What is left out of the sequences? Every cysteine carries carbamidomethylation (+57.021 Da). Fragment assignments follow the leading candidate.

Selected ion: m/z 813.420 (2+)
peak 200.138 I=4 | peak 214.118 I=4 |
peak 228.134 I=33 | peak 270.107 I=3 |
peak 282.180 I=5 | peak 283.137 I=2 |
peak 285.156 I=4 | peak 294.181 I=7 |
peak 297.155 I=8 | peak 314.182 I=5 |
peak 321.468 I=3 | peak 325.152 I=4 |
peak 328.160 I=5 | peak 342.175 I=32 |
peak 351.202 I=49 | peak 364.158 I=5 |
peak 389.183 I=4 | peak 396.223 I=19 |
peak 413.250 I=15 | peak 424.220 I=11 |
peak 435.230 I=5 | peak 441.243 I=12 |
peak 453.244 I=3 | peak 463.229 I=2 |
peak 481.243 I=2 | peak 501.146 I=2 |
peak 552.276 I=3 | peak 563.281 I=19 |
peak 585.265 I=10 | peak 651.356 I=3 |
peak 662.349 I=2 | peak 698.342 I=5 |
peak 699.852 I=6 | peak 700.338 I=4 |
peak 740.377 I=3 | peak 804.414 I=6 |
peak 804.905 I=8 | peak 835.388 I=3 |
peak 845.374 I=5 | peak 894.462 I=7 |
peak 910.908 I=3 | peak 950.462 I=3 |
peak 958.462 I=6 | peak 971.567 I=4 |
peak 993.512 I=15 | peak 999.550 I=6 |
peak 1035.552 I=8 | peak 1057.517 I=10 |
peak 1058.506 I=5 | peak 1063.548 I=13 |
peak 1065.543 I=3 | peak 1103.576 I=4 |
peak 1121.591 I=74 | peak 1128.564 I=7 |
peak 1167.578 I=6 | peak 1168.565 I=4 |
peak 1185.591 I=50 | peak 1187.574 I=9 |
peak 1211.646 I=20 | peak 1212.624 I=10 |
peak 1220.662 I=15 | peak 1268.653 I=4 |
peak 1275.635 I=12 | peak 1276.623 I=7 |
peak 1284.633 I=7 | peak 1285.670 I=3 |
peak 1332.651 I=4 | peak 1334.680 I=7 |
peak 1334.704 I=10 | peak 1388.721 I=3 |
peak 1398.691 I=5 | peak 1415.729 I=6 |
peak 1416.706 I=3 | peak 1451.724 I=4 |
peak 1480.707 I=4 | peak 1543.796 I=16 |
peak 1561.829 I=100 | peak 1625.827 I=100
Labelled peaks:
ion	m/z
y2+ +FK	294.181
y3+ +G	351.202
y5+ +PD[+21.9819]	585.265
y6+ +L	698.342
y7+ +M[+15.9949]	845.374
y8+ +L	958.462
y9+ +V	1057.517
y10+ +A	1128.564
y11+ +G	1185.591
y12+ +V	1284.633
y13+ +N	1398.691
y13++	699.852
b3+ +GGL	228.134
b4+ +N	342.175
b5+ +V	441.243
b13+	1275.635
b14+ +G	1332.651
y8-CH4SO+	894.462
y11-H2O+	1167.578
y11-NH3+	1168.565
y12-CH4SO+	1220.662
y13-CH4SO+	1334.704
b4-NH3+	325.152
b5-NH3+	424.220
b6-NH3+	481.243
b7-NH3+	552.276
b8-NH3+	651.356
b12-NH3+	1121.591
b14-CH4SO+	1268.653
b15-CH4SO+	1415.729
a3+	200.138
a4+	314.182
a5+	413.250
prec-H2O++	804.414
prec-NH3++	804.905
prec+	1625.827
internal NV	214.118
internal GLN	285.156
Rank 1: GGLNVGAVLM[+15.9949]LPDGFK with a sodium ion in place of a proton (+21.982 Da); the site is not settled
Confidence: fairly confident, 90%
Protein: Cytochrome f (petA, P26293)

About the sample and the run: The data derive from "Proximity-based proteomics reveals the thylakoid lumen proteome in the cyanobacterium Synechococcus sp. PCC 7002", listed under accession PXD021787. The study's record names Synechococcus sp. and Picosynechococcus sp. PCC 7002. Experimental condition: strain: PCC 7002; material: cells; medium: A+ medium, 37 °C, continuous light; treatment: biotin-phenol 2.5 mM 30 min then H2O2 10 mM 1 min (APEX2 labelling); extract: streptavidin enrichment of biotinylated proteins, on-bead trypsin digest. Protease: trypsin. Instrument of acquisition: Q Exactive HF-X. Where isotope peaks gave a fragment's charge, it was converted to its singly charged m/z.